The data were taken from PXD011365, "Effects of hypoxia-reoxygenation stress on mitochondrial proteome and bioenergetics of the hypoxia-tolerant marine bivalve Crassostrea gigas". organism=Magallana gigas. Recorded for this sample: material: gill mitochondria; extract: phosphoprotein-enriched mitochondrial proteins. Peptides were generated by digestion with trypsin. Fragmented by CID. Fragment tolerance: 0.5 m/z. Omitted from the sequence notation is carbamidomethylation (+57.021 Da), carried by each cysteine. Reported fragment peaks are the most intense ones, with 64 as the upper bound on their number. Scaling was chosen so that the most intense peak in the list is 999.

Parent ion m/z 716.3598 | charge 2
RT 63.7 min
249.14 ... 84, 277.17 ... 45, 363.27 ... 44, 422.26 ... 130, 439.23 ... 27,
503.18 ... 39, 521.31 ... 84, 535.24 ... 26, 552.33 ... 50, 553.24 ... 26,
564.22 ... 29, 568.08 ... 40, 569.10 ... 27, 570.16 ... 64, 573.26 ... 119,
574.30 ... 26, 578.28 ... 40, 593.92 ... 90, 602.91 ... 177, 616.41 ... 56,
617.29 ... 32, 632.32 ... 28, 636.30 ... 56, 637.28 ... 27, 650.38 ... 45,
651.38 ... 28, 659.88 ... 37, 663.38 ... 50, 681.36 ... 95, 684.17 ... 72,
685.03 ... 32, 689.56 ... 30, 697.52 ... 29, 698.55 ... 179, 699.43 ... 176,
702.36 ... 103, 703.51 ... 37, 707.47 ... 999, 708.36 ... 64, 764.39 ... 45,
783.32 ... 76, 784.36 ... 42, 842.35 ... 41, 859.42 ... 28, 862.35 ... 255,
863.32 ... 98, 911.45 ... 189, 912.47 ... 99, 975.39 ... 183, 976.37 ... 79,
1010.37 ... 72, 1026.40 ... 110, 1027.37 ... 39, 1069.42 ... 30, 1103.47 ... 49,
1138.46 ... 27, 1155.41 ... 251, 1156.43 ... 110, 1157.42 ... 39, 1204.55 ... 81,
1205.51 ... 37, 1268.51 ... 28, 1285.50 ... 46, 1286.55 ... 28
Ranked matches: {"LNTQLCEPLSEK": "confident"}
Elemental formula: C60H102N16O22S | Monoisotopic mass: 1430.7075 Da | Explained intensity: 50% | Backbone bonds with an ion: 9 of 11 | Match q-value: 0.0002 | Source protein: ADAM 17-like protease (A0A8W8II87) | Location: 592-603 | Protein's organism: Magallana gigas | Neutral mass: 1430.705 Da | Order not shown by the fragments: P8-L9, S10-E11
Ions assigned: 363.27: y3 | 439.23: b4-H2O | 570.16: b5 | 573.26: y5 | 574.30: y5 isotope | 593.92: y10-H2O++ | 602.91: y10++ | 659.88: y11++ | 702.36: y6 | 703.51: y6 isotope | 707.47: p-H2O++ | 842.35: b7-NH3 | 859.42: b7 | 862.35: y7 | 863.32: y7 isotope | 975.39: y8 | 976.37: y8 isotope | 1069.42: b9 | 1103.47: y9 | 1138.46: b10-H2O | 1204.55: y10 | 1205.51: y10 isotope | 1268.51: b11-NH3 | 1285.50: b11 | 1286.55: b11 isotope